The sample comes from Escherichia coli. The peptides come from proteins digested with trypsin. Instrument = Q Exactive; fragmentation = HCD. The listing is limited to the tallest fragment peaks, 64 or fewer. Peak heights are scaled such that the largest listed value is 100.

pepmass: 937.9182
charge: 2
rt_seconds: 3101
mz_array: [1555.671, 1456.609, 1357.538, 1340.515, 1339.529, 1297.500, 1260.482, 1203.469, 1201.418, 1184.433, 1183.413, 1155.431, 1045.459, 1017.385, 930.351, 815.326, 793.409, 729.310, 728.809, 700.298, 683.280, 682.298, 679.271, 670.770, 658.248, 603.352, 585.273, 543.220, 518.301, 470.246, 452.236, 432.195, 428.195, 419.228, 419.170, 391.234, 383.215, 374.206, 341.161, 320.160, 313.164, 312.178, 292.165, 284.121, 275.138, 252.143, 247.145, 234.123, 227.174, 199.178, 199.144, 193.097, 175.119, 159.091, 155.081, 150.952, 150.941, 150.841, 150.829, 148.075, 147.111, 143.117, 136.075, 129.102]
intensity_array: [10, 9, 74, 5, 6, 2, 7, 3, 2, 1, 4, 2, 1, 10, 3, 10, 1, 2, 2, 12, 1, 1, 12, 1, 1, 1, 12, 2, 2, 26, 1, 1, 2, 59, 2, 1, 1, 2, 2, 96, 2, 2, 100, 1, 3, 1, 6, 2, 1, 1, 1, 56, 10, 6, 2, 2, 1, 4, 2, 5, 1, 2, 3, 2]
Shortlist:
1. (+57.02)-YVVVPGWSDDDDSAHR [likely]
Neutral mass: 1873.822 Da
Identified fragments: 136.08 -> immonium Y | 155.08 -> internal-PG | 159.09 -> immonium W | 175.12 -> y(1) | 193.10 -> a(1) | 199.14 -> internal-VV | 292.17 -> a(2) | 312.18 -> y(2) | 320.16 -> b(2) | 341.16 -> internal-PGW | 383.22 -> y(3) | 391.23 -> a(3) | 419.23 -> b(3) | 428.20 -> internal-PGWS | 452.24 -> y(4)-H2O | 470.25 -> y(4) | 518.30 -> b(4) | 543.22 -> internal-PGWSD | 585.27 -> y(5) | 658.25 -> internal-PGWSDD | 679.27 -> y(12) 2+ | 682.30 -> y(6)-H2O | 683.28 -> y(6)-NH3 | 700.30 -> y(6) | 728.81 -> y(13) 2+ | 729.31 -> y(13) 2+ isotope | 815.33 -> y(7) | 930.35 -> y(8) | 1017.39 -> y(9) | 1203.47 -> y(10) | 1260.48 -> y(11) | 1339.53 -> y(12)-H2O | 1340.52 -> y(12)-NH3 | 1357.54 -> y(12) | 1456.61 -> y(13) | 1555.67 -> y(14)